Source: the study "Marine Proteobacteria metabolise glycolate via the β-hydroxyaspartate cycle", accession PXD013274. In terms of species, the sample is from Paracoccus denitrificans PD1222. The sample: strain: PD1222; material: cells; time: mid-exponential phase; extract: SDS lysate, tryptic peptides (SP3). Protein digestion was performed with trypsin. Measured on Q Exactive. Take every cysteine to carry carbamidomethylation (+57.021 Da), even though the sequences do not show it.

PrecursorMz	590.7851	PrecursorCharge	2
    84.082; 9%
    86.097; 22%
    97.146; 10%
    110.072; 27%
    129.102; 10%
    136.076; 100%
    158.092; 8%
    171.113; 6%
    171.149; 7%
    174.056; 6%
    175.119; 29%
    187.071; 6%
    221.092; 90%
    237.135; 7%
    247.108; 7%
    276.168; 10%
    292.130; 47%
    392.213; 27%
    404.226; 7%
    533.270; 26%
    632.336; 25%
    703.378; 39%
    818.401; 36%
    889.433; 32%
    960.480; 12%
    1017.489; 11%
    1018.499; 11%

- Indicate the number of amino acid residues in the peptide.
  It has 11 residues.

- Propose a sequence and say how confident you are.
  YGAADAVEQTR
Assignment confidence: secure

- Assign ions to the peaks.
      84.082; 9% [?]
    86.097; 22% [?]
    97.146; 10% [?]
    110.072; 27% [?]
    129.102; 10% [?]
    136.076; 100% [immonium Y]
    158.092; 8% [y1-NH3+]
    171.113; 6% [int. AV]
    171.149; 7% [?]
    174.056; 6% [?]
    175.119; 29% [y1+]
    187.071; 6% [int. AD]
    221.092; 90% [b2+]
    237.135; 7% [?]
    247.108; 7% [?]
    276.168; 10% [y2+]
    292.130; 47% [b3+]
    392.213; 27% [?]
    404.226; 7% [y3+]
    533.270; 26% [y4+]
    632.336; 25% [y5+]
    703.378; 39% [y6+]
    818.401; 36% [y7+]
    889.433; 32% [y8+]
    960.480; 12% [y9+]
    1017.489; 11% [y10+]
    1018.499; 11% [y10+ isotope]